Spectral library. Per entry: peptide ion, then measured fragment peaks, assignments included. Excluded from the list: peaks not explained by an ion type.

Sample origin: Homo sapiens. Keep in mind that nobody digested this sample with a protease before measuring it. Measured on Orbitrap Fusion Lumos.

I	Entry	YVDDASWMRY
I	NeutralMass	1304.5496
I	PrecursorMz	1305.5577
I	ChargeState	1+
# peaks
136.0754[4.9%] "imm(Y)"
159.0914[11.1%] "imm(W)"
235.1437[11.4%] "a2"
246.1235[2.8%] "SW-CO internal"
263.1382[5.9%] "b2"
274.1174[10.2%] "SW internal"
302.0970[8.3%] "DDA internal"
318.1269[4.1%] "WM internal"
327.1448[5.2%] "ASW-H2O internal"
338.1820[4.3%] "y2"
345.1548[4.4%] "ASW internal"
378.1642[5.1%] "b3"
389.1299[3.0%] "DDAS internal"
401.1657[3.4%] "VDDA internal"
469.2215[6.6%] "y3"
493.1910[7.1%] "b4"
536.2369[4.4%] "a5"
564.2297[3.2%] "b5"
633.2508[5.9%] "b6-H2O"
655.3021[3.5%] "y4"
725.3059[2.7%] "y5-NH3"
742.3356[8.5%] "y5"
795.3627[7.5%] "y6-H2O"
809.3479[2.9%] "a7"
813.3689[100.0%] "y6"
819.3287[5.8%] "b7-H2O"
837.3378[3.4%] "b7"
910.3901[2.9%] "y7-H2O"
911.3737[5.1%] "y7-NH3"
928.3944[56.3%] "y7"
950.3715[3.9%] "b8-H2O"
1142.4896[91.0%] "y9"
1287.5454[10.7%] "parent-H2O"
Match probability: 0.99

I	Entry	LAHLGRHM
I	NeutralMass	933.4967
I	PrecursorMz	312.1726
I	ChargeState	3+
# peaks
104.0528[7.3%] "imm(M)"
110.0712[75.7%] "imm(H)"
112.0867[2.7%] "imm(R-NH3)"
150.0581[6.2%] "y1"
157.1333[8.1%] "a2"
181.1080[24.5%] "AH-CO internal"
209.1030[60.0%] "AH internal"
214.1296[8.5%] "GR internal"
223.1550[20.2%] "HL-CO internal"
251.1495[11.5%] "HL internal"
269.1064[1.5%] "y2-H2O"
287.1166[18.9%] "y2"
304.1751[1.9%] "b3-H2O"
322.1863[9.2%] "b3"
327.2130[23.4%] "LGR internal"
351.1872[1.7%] "GRH internal"
411.2091[1.2%] "y7^2+"
464.2710[14.5%] "HLGR internal"
483.2124[7.5%] "y4-NH3"
500.2390[62.1%] "y4"
596.2944[13.4%] "y5-NH3"
613.3225[100.0%] "y5"
733.3555[2.6%] "y6-NH3"
750.3804[34.4%] "y6"
Match probability: 0.99